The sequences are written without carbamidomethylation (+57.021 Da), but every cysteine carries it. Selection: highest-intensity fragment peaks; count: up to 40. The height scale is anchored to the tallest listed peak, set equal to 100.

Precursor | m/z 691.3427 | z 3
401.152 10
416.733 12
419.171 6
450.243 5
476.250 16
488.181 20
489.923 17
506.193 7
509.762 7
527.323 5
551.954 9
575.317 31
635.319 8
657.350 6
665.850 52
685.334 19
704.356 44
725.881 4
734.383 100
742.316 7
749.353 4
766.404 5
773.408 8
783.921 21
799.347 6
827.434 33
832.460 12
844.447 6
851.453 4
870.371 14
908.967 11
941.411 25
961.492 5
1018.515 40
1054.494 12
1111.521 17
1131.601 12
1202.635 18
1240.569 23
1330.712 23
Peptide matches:
* AN(-17.03)SYSVHGAALGEKEVEATR (likely)
Observed mass: 2071.006 Da
Peaks accounted for: y4 = 476.250, y5 = 575.317, y6 = 704.356, y7 = 832.460, y7^2+ = 416.733, y8 = 961.492, y9 = 1018.515, y9^2+ = 509.762, y10 = 1131.601, y11 = 1202.635, y13 = 1330.712, y13^2+ = 665.850, y14^2+ = 734.383, y15^2+ = 783.921, y16^2+ = 827.434, y17^2+ = 908.967, y18^3+ = 635.319, b5 = 506.193, b7 = 742.316, b8 = 799.347, b9 = 870.371, b10 = 941.411, b11 = 1054.494, b12 = 1111.521, b13 = 1240.569, b15^2+ = 749.353, y13-NH3^2+ = 657.350, y14-NH3^2+ = 725.881, b4-H2O = 401.152, b5-H2O = 488.181, precursor-H2O^3+ = 685.334

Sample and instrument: Derived from Arabidopsis thaliana. Conditions of this sample: material: rosette leaf, StrepTactin affinity eluate. The protein sample was treated with trypsin for digestion. Measured on Q Exactive.